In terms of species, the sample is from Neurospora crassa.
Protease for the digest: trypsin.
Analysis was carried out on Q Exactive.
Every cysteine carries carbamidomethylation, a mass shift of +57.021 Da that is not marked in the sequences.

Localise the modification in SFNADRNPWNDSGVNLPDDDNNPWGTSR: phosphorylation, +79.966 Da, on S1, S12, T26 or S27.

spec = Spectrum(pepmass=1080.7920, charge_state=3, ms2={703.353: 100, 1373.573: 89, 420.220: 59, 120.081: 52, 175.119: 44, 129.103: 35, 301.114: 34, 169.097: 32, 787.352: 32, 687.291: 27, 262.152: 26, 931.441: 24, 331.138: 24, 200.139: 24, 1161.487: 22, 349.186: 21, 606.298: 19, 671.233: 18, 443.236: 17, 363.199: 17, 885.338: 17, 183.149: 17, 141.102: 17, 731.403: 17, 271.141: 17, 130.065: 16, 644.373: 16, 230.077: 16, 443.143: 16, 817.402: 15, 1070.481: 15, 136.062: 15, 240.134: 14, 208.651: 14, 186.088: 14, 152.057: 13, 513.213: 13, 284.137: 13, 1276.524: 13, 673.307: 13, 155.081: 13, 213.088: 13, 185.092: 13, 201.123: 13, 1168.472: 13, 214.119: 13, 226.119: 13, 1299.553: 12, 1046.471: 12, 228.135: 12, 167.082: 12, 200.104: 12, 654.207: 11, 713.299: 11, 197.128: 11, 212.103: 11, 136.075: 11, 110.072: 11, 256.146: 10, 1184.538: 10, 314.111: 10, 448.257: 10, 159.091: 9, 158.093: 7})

Checked against b7 at 885.338 and b9 at 1168.472: S1 fits, no fit for S12. y4 at 420.220, y6 at 703.353 and y12 at 1373.573 can be matched with the modification on S1, but not with it on T26. Localization to S1 is in line with y4 at 420.220, y6 at 703.353 and y12 at 1373.573; localization to S27 is not. Localized to S1: S(ph)FNADRNPWNDSGVNLPDDDNNPWGTSR.

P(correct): 90%
Peak assignments: y6 703.353; y12 1373.573; y4 420.220; immonium F 120.081; y1 175.119; internal-NAD 301.114; b7-H3PO4 787.352; y12++ 687.291; y2 262.152; y8 931.441; b3-H3PO4 331.138; internal-NL-CO 200.139; y10 1161.487; y5 606.298; internal-PDDDNN 671.233; y3 363.199; b7 885.338; internal-GVN 271.141; internal-ND 230.077; internal-PDDD 443.143; y7 817.402; b9-H3PO4 1070.481; internal-NA 186.088; internal-PWND 513.213; y11 1276.524; b6-H3PO4 673.307; internal-PD 213.088; internal-PD-CO 185.092; b9 1168.472; internal-VN 214.119; b11-H3PO4 1299.553; y9 1046.471; internal-NL 228.135; internal-NP 212.103; b10-H3PO4 1184.538; immonium W 159.091; y1-NH3 158.093